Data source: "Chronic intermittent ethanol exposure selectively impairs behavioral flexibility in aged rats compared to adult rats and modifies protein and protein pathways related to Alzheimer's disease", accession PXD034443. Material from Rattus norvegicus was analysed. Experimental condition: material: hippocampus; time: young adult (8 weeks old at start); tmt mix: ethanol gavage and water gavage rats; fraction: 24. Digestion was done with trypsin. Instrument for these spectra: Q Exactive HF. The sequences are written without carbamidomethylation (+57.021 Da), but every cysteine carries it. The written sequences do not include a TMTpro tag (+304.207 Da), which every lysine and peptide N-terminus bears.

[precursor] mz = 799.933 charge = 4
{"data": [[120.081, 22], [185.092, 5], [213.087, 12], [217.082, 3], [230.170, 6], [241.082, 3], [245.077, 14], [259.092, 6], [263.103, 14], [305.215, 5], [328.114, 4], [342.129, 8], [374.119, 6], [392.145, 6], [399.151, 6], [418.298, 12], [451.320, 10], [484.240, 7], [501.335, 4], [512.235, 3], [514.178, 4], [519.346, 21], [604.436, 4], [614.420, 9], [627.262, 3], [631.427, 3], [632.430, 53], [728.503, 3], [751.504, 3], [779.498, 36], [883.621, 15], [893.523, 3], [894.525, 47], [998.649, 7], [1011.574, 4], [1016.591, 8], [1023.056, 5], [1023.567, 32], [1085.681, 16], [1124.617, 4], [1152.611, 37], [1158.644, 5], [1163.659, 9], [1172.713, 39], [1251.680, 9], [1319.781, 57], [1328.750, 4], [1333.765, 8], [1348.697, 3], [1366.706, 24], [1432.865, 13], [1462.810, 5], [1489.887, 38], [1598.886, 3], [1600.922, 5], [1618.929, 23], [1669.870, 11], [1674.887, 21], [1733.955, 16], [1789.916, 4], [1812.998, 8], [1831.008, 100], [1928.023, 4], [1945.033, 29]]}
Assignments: 451.32 [y1], 883.62 [y2], 998.65 [y3], 1085.68 [y4], 1172.71 [y5], 1319.78 [y6], 1432.87 [y7], 1489.89 [y8], 1618.93 [y9], 1733.96 [y10], 1831.01 [y11], 1023.06 [y13^2], 418.30 [b1], 519.35 [b2], 632.43 [b3], 779.50 [b4], 894.53 [b5], 1023.57 [b6], 1152.61 [b7], 1251.68 [b8], 1366.71 [b9], 1600.92 [y9-18], 1813.00 [y11-18], 1928.02 [y12-18], 501.34 [b2-18], 614.42 [b3-18], 1348.70 [b9-18], 604.44 [a3], 751.50 [a4], 1124.62 [a7], 185.09 [internal DP-28], 213.09 [internal DP], 217.08 [internal DE-28], 241.08 [internal EE-18], 245.08 [internal DE], 259.09 [internal EE], 263.10 [internal FD], 328.11 [internal DPD], 342.13 [internal PDE], 374.12 [internal DEE], 392.15 [internal FDE], 399.15 [internal PDEG], 512.24 [internal PDEGL], 120.08 [immonium F], 305.22 [intact tag]
Candidate: LTIFDEEVDPDEGLFSSDKK [secure, 99%]
Mods: only the fixed ones
Calculated monoisotopic mass: 3195.7009 Da
Share of listed intensity explained: 85%
Bonds covered: 19 of 19
Neutral mass: 3195.703 Da